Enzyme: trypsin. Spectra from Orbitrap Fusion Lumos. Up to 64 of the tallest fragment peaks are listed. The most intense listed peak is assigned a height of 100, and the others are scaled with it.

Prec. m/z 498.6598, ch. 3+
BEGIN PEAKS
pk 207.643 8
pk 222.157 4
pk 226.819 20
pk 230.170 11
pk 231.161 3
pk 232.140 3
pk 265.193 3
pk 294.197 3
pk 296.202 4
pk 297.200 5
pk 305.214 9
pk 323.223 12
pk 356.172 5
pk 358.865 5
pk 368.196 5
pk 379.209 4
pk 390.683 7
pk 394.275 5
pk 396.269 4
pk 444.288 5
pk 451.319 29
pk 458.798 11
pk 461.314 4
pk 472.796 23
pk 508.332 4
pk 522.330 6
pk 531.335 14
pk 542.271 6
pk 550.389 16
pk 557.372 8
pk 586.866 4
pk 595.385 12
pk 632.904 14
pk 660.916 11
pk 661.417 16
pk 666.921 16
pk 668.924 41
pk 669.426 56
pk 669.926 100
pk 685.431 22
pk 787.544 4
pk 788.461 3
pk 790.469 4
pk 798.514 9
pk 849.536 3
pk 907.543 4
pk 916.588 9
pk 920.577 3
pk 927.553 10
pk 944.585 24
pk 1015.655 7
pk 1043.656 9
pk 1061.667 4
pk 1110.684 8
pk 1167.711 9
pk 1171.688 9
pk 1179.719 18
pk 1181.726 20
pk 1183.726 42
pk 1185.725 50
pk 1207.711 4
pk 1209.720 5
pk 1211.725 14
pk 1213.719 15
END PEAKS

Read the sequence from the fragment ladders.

The uncharged mass of the precursor at m/z 498.6598 (3+) is 1492.958 Da.

Starting from water plus a proton (19.018), the y series reads from the C-terminus:
y1 451.319: +432.301 = K(+304.21)
y2 550.389: +99.070 = V
y? 849.536: +299.147 = a gap that could be L/I + W
y? 920.577: +71.041 = A
Going from the last y ion to the whole peptide (MH+): 573.39 = a gap that could be L/I + R, after taking off the terminal +304.21

Stepping through the b ions from the N-terminus, beginning from a proton (1.007):
b1 461.314: +460.307 = R with the terminal +304.21
b? 944.585: +483.271 = residues not identified by this step
b? 1043.656: +99.071 = V
End of the b ladder to MH+ - H2O: 432.30 = K(+304.21)

Between the cleavages of b 461.314 and y 920.577, by the precursor mass: 113.08 = L/I

Sequence with mass gaps: [TMTpro]-RLA[299.147 Da]VK[TMTpro]. Mass does not tell L from I, so L stands for either.

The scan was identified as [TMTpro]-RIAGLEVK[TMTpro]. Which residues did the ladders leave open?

GLE weighs 299.148, for the gap of 299.147.
Its calculated mass is 1492.959 Da, and the precursor gives 1492.958.

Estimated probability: 0.95
Peak identities: 231.161: b1(2+) | 305.214: whole tag | 323.223: b3(2+) | 451.319: y1 | 461.314: b1 | 472.796: b6(2+) | 508.332: y7-H2O(2+) | 522.330: b7(2+) | 550.389: y2 | 557.372: b2-NH3 | 661.417: y3-H2O | 685.431: b4-NH3 | 798.514: b5-NH3 | 849.536: y5 | 916.588: a6 | 920.577: y6 | 927.553: b6-NH3 | 944.585: b6 | 1015.655: y7-H2O | 1043.656: b7